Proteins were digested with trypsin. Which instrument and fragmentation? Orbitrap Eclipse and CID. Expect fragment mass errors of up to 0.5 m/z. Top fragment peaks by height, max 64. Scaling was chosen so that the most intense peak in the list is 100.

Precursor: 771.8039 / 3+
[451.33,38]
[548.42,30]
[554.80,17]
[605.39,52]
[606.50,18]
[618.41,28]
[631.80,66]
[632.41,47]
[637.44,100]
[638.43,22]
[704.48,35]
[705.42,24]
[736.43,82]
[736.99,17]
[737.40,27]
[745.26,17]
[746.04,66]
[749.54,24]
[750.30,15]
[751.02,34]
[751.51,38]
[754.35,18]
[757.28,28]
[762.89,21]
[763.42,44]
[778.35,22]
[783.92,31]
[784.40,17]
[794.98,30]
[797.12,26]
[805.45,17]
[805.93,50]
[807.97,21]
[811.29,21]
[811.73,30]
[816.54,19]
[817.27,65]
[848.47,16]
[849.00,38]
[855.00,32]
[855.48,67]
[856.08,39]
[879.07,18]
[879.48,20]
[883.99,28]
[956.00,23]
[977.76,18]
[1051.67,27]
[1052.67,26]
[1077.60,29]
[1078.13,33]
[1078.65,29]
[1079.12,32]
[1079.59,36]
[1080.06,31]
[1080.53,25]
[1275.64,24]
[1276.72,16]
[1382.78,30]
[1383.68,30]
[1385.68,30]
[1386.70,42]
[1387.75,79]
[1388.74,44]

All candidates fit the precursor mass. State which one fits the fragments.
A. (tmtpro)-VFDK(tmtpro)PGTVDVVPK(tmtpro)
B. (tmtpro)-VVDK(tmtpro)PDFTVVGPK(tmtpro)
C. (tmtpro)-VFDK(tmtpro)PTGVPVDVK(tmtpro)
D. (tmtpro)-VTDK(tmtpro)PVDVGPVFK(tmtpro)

Final answer: B, (tmtpro)-VVDK(tmtpro)PDFTVVGPK(tmtpro). Matching the b and y ions to the spectrum gives 6 for A, 14 for B, 2 for C and 5 for D.

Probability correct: 99%
What each peak is: {"451.33": "y1", "548.42": "y2", "605.39": "y3", "606.50": "y3 13C", "618.41": "b3", "631.80": "b6^2+", "637.44": "y12^3+", "704.48": "y4", "805.93": "b9^2+", "849.00": "y10^2+", "855.48": "b10^2+", "883.99": "b11^2+", "956.00": "y12^2+", "1051.67": "y7"}